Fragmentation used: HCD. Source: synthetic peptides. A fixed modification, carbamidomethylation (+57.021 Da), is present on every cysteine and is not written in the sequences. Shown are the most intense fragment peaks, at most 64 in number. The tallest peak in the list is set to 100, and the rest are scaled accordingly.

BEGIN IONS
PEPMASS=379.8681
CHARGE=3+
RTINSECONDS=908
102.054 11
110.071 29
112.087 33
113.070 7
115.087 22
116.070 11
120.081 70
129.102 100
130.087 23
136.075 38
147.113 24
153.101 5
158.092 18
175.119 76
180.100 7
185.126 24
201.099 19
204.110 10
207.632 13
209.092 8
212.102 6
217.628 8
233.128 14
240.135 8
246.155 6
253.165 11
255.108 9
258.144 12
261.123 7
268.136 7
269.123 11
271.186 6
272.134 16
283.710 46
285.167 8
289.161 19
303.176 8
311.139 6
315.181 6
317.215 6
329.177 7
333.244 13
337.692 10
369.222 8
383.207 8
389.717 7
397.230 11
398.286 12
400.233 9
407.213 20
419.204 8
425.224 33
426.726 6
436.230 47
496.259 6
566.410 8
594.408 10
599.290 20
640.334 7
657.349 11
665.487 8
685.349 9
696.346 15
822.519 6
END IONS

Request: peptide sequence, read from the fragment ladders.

Taking the precursor at m/z 379.8681 with its charge of 3+, we get a neutral mass of 1136.582 Da.

Reading from the C-terminal end, the y series starts at water plus a proton (19.018):
y1 175.119: +156.101 = R
y2 289.161: +114.042 = N
y3 436.230: +147.069 = F
y4 599.290: +163.060 = Y
y5 696.346: +97.056 = P
Delta (MH+ - last y): 441.24 = an unresolved gap

Result: {441.24}PYFNR, incomplete where a mass is shown.

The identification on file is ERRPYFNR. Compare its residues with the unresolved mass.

ERR accounts for the 441.24 gap (calc. 441.245).
Total: 1136.584 Da calculated, 1136.582 Da from the precursor.

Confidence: near certain
Peak identities:
* 175.119 = y1
* 289.161 = y2
* 436.230 = y3
* 599.290 = y4
* 696.346 = y5
* 426.726 = y6^2
* 425.224 = b6^2
* 158.092 = y1-17
* 272.134 = y2-17
* 419.204 = y3-17
* 496.259 = y7-17^2
* 268.136 = b2-18
* 269.123 = b2-17
* 685.349 = b5-17
* 102.054 = a1
* 112.087 = imm(R-17)
* 120.081 = imm(F)
* 136.075 = imm(Y)